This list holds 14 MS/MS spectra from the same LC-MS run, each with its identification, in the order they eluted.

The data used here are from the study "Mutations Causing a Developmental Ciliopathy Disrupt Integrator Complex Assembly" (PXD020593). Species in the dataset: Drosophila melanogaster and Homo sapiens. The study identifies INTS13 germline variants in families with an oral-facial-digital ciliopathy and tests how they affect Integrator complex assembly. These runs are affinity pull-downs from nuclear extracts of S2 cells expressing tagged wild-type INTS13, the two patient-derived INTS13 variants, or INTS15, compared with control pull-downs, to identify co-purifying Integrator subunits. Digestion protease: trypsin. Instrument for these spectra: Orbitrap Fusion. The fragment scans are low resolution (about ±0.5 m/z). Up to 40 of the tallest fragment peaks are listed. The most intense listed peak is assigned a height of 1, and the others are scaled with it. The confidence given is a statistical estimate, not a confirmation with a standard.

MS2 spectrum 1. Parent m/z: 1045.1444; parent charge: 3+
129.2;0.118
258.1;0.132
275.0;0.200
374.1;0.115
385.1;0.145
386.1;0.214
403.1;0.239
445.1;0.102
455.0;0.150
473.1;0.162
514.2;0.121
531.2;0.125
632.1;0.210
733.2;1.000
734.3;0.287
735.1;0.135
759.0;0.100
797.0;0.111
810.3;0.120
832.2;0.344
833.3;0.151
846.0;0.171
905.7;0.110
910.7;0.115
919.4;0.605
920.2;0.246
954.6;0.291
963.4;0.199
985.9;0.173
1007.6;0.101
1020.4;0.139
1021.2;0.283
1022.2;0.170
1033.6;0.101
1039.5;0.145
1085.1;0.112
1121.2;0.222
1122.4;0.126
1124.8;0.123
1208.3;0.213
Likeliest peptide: VSNTASTTSHM[+15.9949]TTTNSSNSSTTSVTTQQQK
Reliability: very likely
Precursor mass error: +0.0 ppm | Matched intensity: 62% | Protein: CIN85 and CD2AP related, isoform J (cindr, A0A0B4KI34) | Protein's organism: Drosophila melanogaster | Neutral mass: 3132.411 Da
Peaks accounted for:
y2	275.0
y3	403.1
y4	531.2
y5	632.1
y6	733.2
y8	919.4
y9	1020.4
y11	1208.3
b5	473.1
b19++	963.4
y2-NH3	258.1
y3-NH3	386.1
b5-H2O	455.0
b16-H2O++	810.3
b18-H2O++	910.7
a5	445.1
y3-H2O or b4-NH3	385.1
y7 or b9-NH3	832.2
y6 M+1	734.3
y8 M+1	920.2

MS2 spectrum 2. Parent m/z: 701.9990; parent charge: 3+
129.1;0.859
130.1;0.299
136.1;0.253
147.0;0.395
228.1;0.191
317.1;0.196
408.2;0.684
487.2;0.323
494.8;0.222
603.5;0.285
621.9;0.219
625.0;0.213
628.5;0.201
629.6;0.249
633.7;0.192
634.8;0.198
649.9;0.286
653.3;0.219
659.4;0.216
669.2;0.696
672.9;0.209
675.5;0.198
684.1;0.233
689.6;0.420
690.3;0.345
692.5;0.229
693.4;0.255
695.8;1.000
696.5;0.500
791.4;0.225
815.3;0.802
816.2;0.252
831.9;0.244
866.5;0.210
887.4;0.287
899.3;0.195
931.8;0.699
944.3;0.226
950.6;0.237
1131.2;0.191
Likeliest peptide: ESNDEDRAVDGTPTKGDGLK
Reliability: near certain
Precursor mass error: +1.7 ppm | Matched intensity: 45% | Protein: Chromosomal protein D1 (D1, P22058) | Protein's organism: Drosophila melanogaster | Neutral mass: 2102.975 Da
Peaks accounted for:
y1	147.0
y3	317.1
y8	815.3
y8++	408.2
y10++	487.2
y13++	629.6
y17++	887.4
y18++	944.3
b6	690.3
b10	1131.2
y1-H2O	129.1
b8-H2O or y9-NH3	899.3
precursor-H2O+++	695.8
y8 M+1	816.2

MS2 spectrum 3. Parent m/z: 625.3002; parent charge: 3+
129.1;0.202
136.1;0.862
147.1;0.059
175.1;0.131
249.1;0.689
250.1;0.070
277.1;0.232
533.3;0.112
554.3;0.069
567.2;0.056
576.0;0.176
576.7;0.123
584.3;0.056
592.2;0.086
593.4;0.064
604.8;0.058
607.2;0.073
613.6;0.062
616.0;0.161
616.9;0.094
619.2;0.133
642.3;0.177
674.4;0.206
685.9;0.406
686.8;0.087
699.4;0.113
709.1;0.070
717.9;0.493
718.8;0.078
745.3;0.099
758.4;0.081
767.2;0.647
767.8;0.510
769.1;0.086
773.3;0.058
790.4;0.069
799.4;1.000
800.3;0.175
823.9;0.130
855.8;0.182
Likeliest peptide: YLYSGM[+15.9949]NSSRPTTPQR
Reliability: very likely
Precursor mass error: -0.0 ppm | Matched intensity: 51% | Protein: Serine/threonine-protein phosphatase beta isoform (flw, P48462) | Protein's organism: Drosophila melanogaster | Neutral mass: 1872.879 Da
Peaks accounted for:
y1	175.1
y6	699.4
y12++	674.4
y13++	717.9
y14++	799.4
y14+++	533.3
y15++	855.8
b2	277.1
y13-H2O++	709.1
y14-H2O++	790.4
a2	249.1
immonium Y	136.1

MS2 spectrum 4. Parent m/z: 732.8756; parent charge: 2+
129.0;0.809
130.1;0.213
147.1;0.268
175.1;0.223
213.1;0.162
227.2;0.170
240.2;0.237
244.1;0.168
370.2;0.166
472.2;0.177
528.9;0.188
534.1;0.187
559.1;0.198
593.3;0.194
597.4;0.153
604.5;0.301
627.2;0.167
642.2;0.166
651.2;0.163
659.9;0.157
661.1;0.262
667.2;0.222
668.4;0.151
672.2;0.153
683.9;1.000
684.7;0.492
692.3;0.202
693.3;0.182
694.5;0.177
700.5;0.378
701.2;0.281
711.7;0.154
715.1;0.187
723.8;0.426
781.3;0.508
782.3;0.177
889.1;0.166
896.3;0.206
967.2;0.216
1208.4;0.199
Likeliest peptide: KQLQADPSSYATR
Reliability: near certain
Precursor mass error: -0.1 ppm | Matched intensity: 37% | Neutral mass: 1463.737 Da
Peaks accounted for:
y1	175.1
y6	683.9
y7	781.3
y8	896.3
y9	967.2
y11	1208.4
y11++	604.5
b3	370.2
y12-H2O++	659.9
b6-NH3 or y6-NH3	667.2
precursor-H2O++	723.8
y7 M+1	782.3

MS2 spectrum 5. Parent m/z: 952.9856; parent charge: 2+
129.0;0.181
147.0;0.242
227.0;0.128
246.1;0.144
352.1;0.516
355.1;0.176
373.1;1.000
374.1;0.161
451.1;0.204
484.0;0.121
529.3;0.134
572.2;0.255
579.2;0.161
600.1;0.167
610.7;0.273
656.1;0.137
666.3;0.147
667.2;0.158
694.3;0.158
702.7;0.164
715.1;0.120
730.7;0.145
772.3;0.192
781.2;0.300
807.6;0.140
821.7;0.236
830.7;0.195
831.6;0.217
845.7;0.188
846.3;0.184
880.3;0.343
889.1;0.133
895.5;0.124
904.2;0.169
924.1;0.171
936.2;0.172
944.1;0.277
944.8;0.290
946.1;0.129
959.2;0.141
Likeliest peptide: DVHVQNHNLYIAQPEK
Reliability: near certain
Precursor mass error: +1.4 ppm | Matched intensity: 46% | Protein: PCI domain-containing protein 2 homolog (PCID2, Q9VTL1) | Protein's organism: Drosophila melanogaster | Neutral mass: 1903.957 Da
Peaks accounted for:
y1	147.0
y3	373.1
y5	572.2
y15++	895.5
b3	352.1
b4	451.1
b5	579.2
b15++	880.3
y1-H2O	129.0
y3-H2O	355.1
b9++ or y9-H2O++	529.3
y6-H2O or b11++	667.2
precursor-H2O++	944.1
y3 M+1	374.1

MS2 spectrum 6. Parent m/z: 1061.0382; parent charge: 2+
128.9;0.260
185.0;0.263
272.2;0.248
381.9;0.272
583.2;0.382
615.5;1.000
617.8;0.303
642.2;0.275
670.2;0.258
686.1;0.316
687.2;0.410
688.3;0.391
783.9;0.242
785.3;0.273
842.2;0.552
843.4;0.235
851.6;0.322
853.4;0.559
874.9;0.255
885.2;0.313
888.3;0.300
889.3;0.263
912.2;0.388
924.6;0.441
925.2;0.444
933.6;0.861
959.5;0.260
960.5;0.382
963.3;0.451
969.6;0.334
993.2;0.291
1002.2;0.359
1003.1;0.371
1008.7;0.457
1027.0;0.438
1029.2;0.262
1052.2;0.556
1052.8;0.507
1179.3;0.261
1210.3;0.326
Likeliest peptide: SPAPLTSAAQNNALVNNSHSK
Reliability: very likely
Precursor mass error: +0.4 ppm | Matched intensity: 22% | Neutral mass: 2120.062 Da
Peaks accounted for:
y6	686.1
y7	785.3
y9	969.6
y17++	885.2
y18++	933.6
b2	185.0
b10	924.6
precursor-H2O++	1052.2

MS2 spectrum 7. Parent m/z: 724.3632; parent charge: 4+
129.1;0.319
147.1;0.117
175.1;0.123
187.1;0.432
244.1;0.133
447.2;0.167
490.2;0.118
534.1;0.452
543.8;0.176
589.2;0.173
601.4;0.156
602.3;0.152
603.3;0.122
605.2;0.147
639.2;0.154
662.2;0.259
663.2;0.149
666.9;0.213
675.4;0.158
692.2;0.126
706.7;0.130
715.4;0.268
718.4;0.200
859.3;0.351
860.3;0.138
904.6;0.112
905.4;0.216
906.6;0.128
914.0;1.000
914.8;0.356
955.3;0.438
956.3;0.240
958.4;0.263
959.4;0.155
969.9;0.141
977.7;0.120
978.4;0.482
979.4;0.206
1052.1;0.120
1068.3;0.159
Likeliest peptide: KLAEAAANGEIPLEVHTESSNAGASSANR
Reliability: very likely
Precursor mass error: +2.5 ppm | Matched intensity: 33% | Neutral mass: 2893.424 Da
Peaks accounted for:
y1	175.1
y4	447.2
y5	534.1
y6	605.2
y7	662.2
y18++	914.0
b10	955.3
b11	1068.3
b10 M+1	956.3

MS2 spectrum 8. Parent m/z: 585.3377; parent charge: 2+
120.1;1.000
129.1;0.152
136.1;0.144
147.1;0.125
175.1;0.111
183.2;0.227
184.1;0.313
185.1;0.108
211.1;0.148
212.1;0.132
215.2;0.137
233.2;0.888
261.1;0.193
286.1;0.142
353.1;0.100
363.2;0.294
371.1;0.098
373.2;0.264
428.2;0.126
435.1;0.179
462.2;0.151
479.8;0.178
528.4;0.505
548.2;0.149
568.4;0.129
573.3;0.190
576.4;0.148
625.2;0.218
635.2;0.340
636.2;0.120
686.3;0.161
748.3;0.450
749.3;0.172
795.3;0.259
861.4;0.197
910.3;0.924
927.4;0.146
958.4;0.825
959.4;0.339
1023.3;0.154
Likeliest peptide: NPPIISLPYR
Reliability: near certain
Precursor mass error: +0.3 ppm | Matched intensity: 38% | Neutral mass: 1168.661 Da
Peaks accounted for:
y1	175.1
y3	435.1
y4	548.2
y5	635.2
y6	748.3
y7	861.4
y8	958.4
y8++	479.8
y9++	528.4
a2	184.1
precursor-H2O++	576.4
y5 M+1	636.2
y6 M+1	749.3
y8 M+1	959.4

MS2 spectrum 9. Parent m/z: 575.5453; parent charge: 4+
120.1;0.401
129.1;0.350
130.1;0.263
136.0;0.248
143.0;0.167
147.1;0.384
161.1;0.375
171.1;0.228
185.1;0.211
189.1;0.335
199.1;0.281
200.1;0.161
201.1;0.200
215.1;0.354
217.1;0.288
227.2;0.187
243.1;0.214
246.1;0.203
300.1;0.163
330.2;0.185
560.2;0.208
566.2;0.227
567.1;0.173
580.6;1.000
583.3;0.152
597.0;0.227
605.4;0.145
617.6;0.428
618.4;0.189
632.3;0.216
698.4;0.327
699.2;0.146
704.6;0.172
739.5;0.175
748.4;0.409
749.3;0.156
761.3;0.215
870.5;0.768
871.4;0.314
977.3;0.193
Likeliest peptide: TSELEPFSHFILHEGLSEVK
Reliability: very likely
Precursor mass error: -0.5 ppm | Matched intensity: 49% | Protein: Integrator complex subunit 1 (IntS1, Q9W1C5) | Protein's organism: Drosophila melanogaster | Neutral mass: 2298.152 Da
Peaks accounted for:
y1	147.1
y2	246.1
y6	632.3
y7	761.3
y13++	748.4
y15++	870.5
y15+++	580.6
b2	189.1
b5	560.2
y1-H2O	129.1
y13-H2O++	739.5
b3-H2O	300.1
a2	161.1
y18+++ or y12++	704.6
immonium F	120.1

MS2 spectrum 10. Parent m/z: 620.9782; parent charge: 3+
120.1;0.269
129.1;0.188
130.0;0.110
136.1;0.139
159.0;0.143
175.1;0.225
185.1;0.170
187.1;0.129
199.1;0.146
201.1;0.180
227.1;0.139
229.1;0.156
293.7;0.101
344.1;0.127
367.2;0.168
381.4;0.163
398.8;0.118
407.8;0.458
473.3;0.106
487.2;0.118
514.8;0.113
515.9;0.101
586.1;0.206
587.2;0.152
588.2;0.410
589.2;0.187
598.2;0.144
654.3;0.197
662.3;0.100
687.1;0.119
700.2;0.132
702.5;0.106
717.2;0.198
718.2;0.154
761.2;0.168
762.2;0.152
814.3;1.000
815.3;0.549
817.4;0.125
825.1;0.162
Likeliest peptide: VEIDMVSC[+57.0215]LPETVNVR
Reliability: near certain
Precursor mass error: +0.3 ppm | Matched intensity: 45% | Protein: RNA helicase (l(2)37Cb, Q9VIZ3) | Protein's organism: Drosophila melanogaster | Neutral mass: 1859.913 Da
Peaks accounted for:
y1	175.1
y4	487.2
y6	717.2
y7	814.3
y7++	407.8
b2	229.1
b6	687.1
y6-NH3	700.2
a2	201.1
y5 or b5	588.2
y7 M+1	815.3

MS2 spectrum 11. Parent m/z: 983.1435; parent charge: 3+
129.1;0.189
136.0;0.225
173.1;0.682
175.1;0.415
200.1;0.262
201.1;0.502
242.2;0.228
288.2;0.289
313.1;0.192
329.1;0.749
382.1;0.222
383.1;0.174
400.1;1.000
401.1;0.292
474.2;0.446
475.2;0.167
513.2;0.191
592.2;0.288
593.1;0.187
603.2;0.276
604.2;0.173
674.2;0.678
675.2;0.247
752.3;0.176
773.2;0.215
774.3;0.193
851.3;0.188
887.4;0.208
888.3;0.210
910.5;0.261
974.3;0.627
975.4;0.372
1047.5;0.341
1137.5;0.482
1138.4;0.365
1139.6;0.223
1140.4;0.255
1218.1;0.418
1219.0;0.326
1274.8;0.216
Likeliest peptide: SLQAIGVNAHIC[+57.0215]VSEAC[+57.0215]YSNVAEWLR
Reliability: near certain
Precursor mass error: -1.0 ppm | Matched intensity: 75% | Neutral mass: 2946.409 Da
Peaks accounted for:
y1	175.1
y2	288.2
y3	474.2
y4	603.2
y5	674.2
y6	773.2
y7	887.4
y8	974.3
y9	1137.5
y17++	1047.5
y19++	1140.4
y21++	1218.1
y22++	1274.8
b2	201.1
b3	329.1
b4	400.1
b5	513.2
b4-H2O	382.1
a2	173.1
immonium Y	136.0
b4 M+1	401.1
y3 M+1	475.2
y5 M+1	675.2
y8 M+1	975.4
y9 M+1	1138.4

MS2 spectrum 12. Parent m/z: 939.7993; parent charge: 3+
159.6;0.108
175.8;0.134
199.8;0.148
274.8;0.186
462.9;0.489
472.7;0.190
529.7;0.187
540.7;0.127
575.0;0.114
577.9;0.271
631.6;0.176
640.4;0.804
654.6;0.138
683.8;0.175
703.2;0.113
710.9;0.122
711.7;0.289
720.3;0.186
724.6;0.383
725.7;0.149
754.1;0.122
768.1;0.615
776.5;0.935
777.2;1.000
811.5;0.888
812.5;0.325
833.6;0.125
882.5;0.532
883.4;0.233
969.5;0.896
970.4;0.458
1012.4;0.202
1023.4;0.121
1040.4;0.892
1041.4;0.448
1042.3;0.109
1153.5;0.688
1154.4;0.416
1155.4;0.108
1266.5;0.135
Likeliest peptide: WSPTGPGTNNPNTNLILASASFDSTVR
Reliability: very likely
Precursor mass error: +1.1 ppm | Matched intensity: 58% | Protein: F-box-like/WD repeat-containing protein ebi (ebi, Q95RJ9) | Protein's organism: Drosophila melanogaster | Neutral mass: 2816.376 Da
Peaks accounted for:
y6	724.6
y7	811.5
y8	882.5
y9	969.5
y10	1040.4
y11	1153.5
y12	1266.5
b10	1012.4
b14++	720.3
b15++	776.5
y10-NH3	1023.4
b14-H2O++	710.9
y6 M+1	725.7
y7 M+1	812.5
y8 M+1	883.4
y9 M+1	970.4
y10 M+1	1041.4
y11 M+1	1154.4

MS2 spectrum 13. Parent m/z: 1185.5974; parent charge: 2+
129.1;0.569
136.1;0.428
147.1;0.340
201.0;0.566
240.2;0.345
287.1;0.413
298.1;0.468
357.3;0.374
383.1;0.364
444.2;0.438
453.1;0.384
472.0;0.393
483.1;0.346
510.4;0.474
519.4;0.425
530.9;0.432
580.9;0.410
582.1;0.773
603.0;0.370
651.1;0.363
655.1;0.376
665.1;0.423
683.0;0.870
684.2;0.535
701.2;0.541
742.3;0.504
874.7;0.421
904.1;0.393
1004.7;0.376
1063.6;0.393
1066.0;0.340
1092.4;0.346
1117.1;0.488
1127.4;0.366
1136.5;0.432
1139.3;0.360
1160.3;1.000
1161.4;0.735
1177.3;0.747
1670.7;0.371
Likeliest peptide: IGTGAAETPVIEAPPMEFDSPLK
Reliability: very likely
Precursor mass error: -0.9 ppm | Matched intensity: 36% | Protein: Negative elongation factor B (NELF-B, Q9Y113) | Protein's organism: Drosophila melanogaster | Neutral mass: 2369.180 Da
Peaks accounted for:
y1	147.1
y3	357.3
y4	444.2
y9	1063.6
y10	1160.3
b8	701.2
b12	1139.3
y1-H2O	129.1
b6-H2O	453.1
b7-H2O	582.1
precursor-NH3++	1177.3
y10 M+1	1161.4

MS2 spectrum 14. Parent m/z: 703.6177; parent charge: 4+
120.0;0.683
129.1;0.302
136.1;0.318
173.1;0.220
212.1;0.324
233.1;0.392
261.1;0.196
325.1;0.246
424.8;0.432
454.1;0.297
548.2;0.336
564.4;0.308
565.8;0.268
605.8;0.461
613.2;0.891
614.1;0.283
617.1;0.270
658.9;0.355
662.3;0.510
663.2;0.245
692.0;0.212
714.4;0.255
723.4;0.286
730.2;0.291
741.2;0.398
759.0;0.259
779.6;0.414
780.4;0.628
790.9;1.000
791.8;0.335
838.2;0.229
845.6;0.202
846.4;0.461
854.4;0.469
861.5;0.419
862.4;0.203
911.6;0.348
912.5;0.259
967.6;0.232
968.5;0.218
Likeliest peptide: FLPNLEYLLQGSILDSAVEHLM[+15.9949]HR
Reliability: very likely
Precursor mass error: -0.3 ppm | Matched intensity: 32% | Protein: Mediator of RNA polymerase II transcription subunit 18 (MED18, Q9XZT1) | Protein's organism: Drosophila melanogaster | Neutral mass: 2810.442 Da
Peaks accounted for:
y6	838.2
y10++	605.8
y11++	662.3
y14++	790.9
y16++	911.6
b2	261.1
b6	714.4
b4-H2O	454.1
a2	233.1
immonium F	120.0
immonium Y	136.1